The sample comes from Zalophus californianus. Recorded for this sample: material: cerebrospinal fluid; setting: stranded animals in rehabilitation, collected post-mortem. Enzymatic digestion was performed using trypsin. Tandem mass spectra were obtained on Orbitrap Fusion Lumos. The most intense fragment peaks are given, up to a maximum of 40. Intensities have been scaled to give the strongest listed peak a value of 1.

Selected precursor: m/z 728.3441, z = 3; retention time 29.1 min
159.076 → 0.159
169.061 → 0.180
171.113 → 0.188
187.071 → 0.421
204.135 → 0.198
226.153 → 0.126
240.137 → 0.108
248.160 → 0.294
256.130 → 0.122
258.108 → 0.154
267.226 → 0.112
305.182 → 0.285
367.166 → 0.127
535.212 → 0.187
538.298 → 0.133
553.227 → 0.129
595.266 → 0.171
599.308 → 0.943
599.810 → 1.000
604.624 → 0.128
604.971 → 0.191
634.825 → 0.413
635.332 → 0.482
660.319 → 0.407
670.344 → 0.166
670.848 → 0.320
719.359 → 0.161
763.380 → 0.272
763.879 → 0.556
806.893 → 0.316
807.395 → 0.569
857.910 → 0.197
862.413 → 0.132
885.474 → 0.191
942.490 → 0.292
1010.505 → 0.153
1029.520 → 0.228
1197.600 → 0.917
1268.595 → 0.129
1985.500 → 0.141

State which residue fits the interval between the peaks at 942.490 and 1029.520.
The separation is 87.030, consistent with serine (S) at residue mass 87.032.

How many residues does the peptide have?
A total of 23 residues.

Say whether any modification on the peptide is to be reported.
None to report.

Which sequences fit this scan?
{"EGEGPTSADAAPASGPKPEETGK": 0.99}

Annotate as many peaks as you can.
- 599.810: y12++ iso1
- 599.308: y12++
- 1197.600: y12
- 807.395: y17++ iso1
- 635.332: y13++ iso1
- 187.071: b2
- 634.825: y13++
- 660.319: y6
- 806.893: y17++
- 942.490: y9
- 305.182: y3
- 763.380: y16++
- 1029.520: y10
- 204.135: y2
- 885.474: y8
- 169.061: b2-H2O
- 670.344: y14++
- 159.076: a2
- 258.108: internal ADA
- 538.298: internal PASGPK
- 553.227: b6-H2O
- 226.153: internal PK
- 256.130: internal GPT

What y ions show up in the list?
y2, y3, y6, y8, y9, y10, y12, y13, y14, y16 and y17.

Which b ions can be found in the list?
b2.

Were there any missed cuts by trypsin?
No missed sites.

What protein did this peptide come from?
Neuromodulin (GAP43, A0A6J2C9D1), residues 82 to 104.